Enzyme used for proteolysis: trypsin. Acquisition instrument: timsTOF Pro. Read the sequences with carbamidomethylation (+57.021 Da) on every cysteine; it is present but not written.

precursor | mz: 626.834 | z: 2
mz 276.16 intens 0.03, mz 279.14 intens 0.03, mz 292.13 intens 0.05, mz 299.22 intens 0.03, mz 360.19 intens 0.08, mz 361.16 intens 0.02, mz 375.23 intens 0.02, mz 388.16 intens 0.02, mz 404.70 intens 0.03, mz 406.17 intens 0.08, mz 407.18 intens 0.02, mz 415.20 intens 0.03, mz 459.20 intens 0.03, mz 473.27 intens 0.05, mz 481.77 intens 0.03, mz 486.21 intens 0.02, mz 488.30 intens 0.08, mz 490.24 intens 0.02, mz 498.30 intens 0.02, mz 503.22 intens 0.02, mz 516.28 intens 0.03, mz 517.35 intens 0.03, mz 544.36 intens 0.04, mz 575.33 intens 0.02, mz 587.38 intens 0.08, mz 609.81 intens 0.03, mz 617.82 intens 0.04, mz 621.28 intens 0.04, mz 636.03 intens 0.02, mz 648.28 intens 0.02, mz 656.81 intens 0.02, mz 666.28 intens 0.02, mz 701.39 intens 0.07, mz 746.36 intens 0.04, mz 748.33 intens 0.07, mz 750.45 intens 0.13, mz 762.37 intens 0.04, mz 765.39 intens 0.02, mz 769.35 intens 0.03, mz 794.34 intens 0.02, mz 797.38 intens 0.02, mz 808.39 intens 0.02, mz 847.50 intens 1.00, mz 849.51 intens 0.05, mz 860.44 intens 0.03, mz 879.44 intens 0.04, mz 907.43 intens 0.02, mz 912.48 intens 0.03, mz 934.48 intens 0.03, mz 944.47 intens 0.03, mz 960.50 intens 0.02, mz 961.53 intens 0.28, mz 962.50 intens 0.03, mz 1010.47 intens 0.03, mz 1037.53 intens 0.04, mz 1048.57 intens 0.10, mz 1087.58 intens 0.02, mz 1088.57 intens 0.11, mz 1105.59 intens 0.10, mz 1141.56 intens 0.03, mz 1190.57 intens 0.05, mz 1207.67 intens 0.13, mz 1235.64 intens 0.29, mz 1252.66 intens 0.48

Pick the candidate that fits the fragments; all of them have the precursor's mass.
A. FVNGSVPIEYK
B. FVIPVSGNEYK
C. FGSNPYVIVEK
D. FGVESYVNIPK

C (FGSNPYVIVEK). The number of matched b and y ions is 1 for A, 1 for B, 12 for C and 2 for D.

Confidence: high, 99%
Peak annotations: 276.16 [y2], 488.30 [y4], 587.38 [y5], 750.45 [y6], 847.50 [y7], 961.53 [y8], 1048.57 [y9], 1105.59 [y10], 292.13 [b3], 406.17 [b4], 503.22 [b5], 666.28 [b6], 516.28 [y9-NH3²⁺], 1087.58 [y10-H2O], 1088.57 [y10-NH3], 388.16 [b4-H2O], 486.21 [b5-NH3], 648.28 [b6-H2O], 748.33 [b7-NH3], 860.44 [b8-H2O], 960.50 [b9-NH3], 617.82 [p-H2O²⁺], 1252.66 [p], 360.19 [internal-PYV], 473.27 [internal-PYVI], 701.39 [internal-PYVIVE]